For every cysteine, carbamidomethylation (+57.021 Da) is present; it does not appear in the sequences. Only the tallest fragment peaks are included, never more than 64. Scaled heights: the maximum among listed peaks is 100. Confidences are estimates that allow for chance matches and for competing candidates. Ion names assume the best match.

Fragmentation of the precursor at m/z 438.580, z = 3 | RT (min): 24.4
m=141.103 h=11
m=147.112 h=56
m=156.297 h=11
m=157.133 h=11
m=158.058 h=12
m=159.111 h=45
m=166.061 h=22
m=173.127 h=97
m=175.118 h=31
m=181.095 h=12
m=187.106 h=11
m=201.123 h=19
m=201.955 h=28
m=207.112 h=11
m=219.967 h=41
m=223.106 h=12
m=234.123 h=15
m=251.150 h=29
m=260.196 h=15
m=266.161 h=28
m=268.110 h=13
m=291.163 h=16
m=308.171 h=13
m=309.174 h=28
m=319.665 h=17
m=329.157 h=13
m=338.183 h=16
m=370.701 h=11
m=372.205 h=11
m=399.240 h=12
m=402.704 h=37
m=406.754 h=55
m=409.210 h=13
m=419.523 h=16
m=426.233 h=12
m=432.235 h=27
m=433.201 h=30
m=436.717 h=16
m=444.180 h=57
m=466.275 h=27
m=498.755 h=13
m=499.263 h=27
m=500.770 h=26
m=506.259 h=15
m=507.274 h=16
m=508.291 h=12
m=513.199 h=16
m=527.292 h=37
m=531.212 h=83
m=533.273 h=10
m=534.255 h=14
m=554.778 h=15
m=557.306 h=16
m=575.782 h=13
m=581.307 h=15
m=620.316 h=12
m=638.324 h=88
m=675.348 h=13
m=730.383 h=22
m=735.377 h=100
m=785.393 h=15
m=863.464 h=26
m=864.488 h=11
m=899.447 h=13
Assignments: 175.118 [y1 +R]; 638.324 [y5]; 319.665 [y5^2]; 735.377 [y6 +P]; 863.464 [y7 +K]; 432.235 [y7^2]; 500.770 [y8^2 +H]; 557.306 [y9^2 +I]; 201.123 [b2 +TV]; 620.316 [y5-H2O]; 173.127 [a2]
ID: TVIHKPFTQSR (confident)
PTMs: none
Monoisotopic mass: 1312.7252 Da
Intensity explained: 29%
Bond coverage: 6 of 10
Precursor neutral mass: 1312.718 Da
Stretches of unproven order: T1-V2, F7-S10
Probable second peptide in the scan: RGDDSFGDKYR/3 at m/z 439.20, with 329.157 [b3]; 338.183 [y2]; 444.180 [b4]; 466.275 [y3]; 531.212 [b5]; 581.307 [y4]; 785.393 [y6]

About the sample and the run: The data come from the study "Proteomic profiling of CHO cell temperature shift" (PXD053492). Derived from Cricetulus griseus. enzyme=trypsin. The spectra come from Orbitrap Eclipse, and fragmentation was by HCD.